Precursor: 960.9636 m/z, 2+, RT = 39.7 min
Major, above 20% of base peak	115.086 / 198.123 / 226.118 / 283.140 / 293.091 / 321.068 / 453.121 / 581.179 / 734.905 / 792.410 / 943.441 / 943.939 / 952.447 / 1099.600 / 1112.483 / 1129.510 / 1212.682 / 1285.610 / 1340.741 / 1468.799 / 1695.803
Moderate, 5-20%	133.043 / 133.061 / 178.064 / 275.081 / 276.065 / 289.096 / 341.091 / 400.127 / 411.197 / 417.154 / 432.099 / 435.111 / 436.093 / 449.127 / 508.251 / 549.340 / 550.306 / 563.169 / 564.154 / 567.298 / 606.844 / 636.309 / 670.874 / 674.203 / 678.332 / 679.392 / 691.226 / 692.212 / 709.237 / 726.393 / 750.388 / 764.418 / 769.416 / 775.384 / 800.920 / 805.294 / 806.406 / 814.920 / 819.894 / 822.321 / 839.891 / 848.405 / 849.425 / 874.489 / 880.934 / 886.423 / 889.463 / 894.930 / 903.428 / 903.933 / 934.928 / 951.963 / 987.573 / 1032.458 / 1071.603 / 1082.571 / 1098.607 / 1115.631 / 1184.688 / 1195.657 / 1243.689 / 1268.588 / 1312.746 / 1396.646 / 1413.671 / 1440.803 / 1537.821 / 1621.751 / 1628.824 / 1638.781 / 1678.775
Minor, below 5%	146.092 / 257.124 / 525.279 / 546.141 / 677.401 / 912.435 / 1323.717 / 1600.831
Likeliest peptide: PQGPQQRPPLLQQC[+57.0215]C[+57.0215]N, high
Mods: carbamidomethylation on C14 and carbamidomethylation on C15
Elemental formula: C79H129N27O25S2
Precursor error: +1.7 ppm
Matched intensity: 81%
Precursor neutral mass: 1919.913 Da
Marked peaks:
  792.41 b7
  952.45 precursor-NH3^2
  226.12 b2
  1129.51 y9
  453.12 y3
  1212.68 b11
  1340.74 b12
  293.09 y2
  1695.80 y14
  1099.60 b10
  1468.80 b13
  283.14 b3
  1112.48 y9-NH3
  198.12 a2
  321.07 C[+57.0215]C[+57.0215] internal
  1285.61 y10
  581.18 y4
  734.91 b13^2
  563.17 y4-H2O
  1678.78 y14-NH3
  1184.69 a11
  848.41 y14^2
  894.93 b15^2
  814.92 b14^2
  1638.78 y13
  1440.80 a13
  775.38 b7-NH3
  822.32 y6
  133.04 Imm-C(cam)
  670.87 b12^2
  709.24 y5
  1071.60 a10
  1312.75 a12
  1413.67 y11
  289.10 QC[+57.0215] internal
  636.31 b6
  692.21 y5-NH3
  508.25 b5
  564.15 y4-NH3
  276.07 y2-NH3
  764.42 a7
  606.84 b11^2
  417.15 QQC[+57.0215] internal
  1268.59 y10-NH3
  436.09 y3-NH3
  275.08 y2-H2O
  1396.65 y11-NH3
  550.31 b10^2
  1195.66 b11-NH3
  889.46 b8
  1032.46 y8
  435.11 y3-H2O
  819.89 y13^2
  951.96 precursor-H2O^2
  839.89 y14-NH3^2
  806.41 b14-NH3^2
  1621.75 y13-NH3
  726.39 b13-NH3^2
  1628.82 b14
  449.13 QC[+57.0215]C[+57.0215] internal
  133.06 y1
  411.20 QGPQ internal
  1082.57 b10-NH3
  805.29 y6-NH3
  886.42 b15-NH3^2
  549.34 PPLLQ internal
  1323.72 b12-NH3
  1600.83 a14
  912.44 y15^2
  677.40 PPLLQQ internal
  257.12 QQ internal

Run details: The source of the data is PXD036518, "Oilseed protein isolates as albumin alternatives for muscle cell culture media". Conditions of this sample: organism: Brassica napus; material: rapeseed protein isolate; extract: alkaline extraction, acid precipitation, soluble at pH 7.2, ultrafiltration 3 kDa. Enzyme used for proteolysis: trypsin. Fragment spectra were generated by HCD and measured on Orbitrap Exploris 480.